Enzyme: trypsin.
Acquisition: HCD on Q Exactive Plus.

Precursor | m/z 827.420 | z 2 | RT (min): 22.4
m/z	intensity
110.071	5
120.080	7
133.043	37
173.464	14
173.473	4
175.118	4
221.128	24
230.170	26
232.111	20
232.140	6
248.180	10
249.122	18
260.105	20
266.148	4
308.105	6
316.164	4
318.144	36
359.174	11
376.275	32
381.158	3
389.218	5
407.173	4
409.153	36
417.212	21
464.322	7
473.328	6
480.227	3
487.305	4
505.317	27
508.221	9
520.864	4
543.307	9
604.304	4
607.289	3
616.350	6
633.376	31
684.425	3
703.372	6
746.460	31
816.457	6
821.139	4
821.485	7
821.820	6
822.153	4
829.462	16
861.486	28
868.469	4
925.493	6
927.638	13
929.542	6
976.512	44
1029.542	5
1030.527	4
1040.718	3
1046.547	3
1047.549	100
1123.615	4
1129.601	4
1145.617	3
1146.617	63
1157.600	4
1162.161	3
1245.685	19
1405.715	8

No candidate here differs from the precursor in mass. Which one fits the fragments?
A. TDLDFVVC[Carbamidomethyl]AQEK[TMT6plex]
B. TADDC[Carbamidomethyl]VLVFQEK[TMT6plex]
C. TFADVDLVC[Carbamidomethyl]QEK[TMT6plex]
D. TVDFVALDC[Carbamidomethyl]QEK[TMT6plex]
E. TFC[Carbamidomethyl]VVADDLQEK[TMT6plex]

Answer: E
Matching the b and y ions to the spectrum gives 3 for A, 3 for B, 6 for C, 3 for D and 14 for E.

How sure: very high, 99%
Interpreted peaks: 1047.549 y7, 1146.617 y8, 976.512 y6, 133.043 imm. C(cam), 409.153 b3, 376.275 y1, 746.460 y4, 633.376 y3, 861.486 y5, 505.317 y2, 230.170 whole tag, 221.128 a2, 260.105 internal C[Carbamidomethyl]V, 232.111 internal C[Carbamidomethyl]V-CO, 1245.685 y9, 249.122 b2, 359.174 internal C[Carbamidomethyl]VV, 508.221 b4, 1405.715 y10, 120.080 imm. F, 616.350 y3-NH3, 308.105 internal FC[Carbamidomethyl], 1029.542 y7-H2O, 1129.601 y8-NH3, 1030.527 y7-NH3, 407.173 internal FC[Carbamidomethyl]V, 487.305 y2-H2O, 381.158 a3, 480.227 a4, 607.289 b5